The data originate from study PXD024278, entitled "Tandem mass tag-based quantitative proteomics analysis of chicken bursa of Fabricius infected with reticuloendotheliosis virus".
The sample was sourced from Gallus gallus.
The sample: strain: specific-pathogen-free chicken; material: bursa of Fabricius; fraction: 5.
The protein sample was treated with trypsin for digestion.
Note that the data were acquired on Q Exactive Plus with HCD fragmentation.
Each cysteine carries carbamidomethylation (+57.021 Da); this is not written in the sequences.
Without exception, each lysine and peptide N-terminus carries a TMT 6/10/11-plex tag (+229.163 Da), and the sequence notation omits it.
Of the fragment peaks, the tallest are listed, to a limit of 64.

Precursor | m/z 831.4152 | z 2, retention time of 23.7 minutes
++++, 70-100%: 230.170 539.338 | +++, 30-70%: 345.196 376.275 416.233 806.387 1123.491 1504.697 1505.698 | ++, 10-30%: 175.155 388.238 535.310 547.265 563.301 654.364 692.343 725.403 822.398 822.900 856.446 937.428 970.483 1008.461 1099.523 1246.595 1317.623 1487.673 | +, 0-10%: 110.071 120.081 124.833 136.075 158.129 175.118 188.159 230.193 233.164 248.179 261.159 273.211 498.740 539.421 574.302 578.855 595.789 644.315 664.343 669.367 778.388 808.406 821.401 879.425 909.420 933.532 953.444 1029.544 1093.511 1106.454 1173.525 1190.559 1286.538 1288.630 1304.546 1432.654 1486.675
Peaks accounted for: 376.275 [y(1)]; 539.338 [y(2)]; 654.364 [y(3)]; 725.403 [y(4)]; 856.446 [y(5)]; 970.483 [y(6)]; 1099.523 [y(7)]; 1246.595 [y(8)]; 1317.623 [y(9)]; 345.196 [b(1)]; 416.233 [b(2)]; 563.301 [b(3)]; 692.343 [b(4)]; 806.387 [b(5)]; 937.428 [b(6)]; 1008.461 [b(7)]; 1123.491 [b(8)]; 1106.454 [b(8)-NH3]; 388.238 [a(2)]; 535.310 [a(3)]; 778.388 [a(5)]; 822.900 [precursor-NH3(2+)]; 120.081 [imm F]; 136.075 [imm Y]; 230.170 [cleaved tag]
ID: DAFENMADYK
P(correct): 99%
Mods: only the fixed ones | Theoretical neutral mass: 1660.8173 Da | Error: -0.8 ppm | Protein: Mucin 13, cell surface associated (MUC13, A0A8V0ZD76) | Residues: 375-384 | Species: Gallus gallus | Stretches of unproven order: none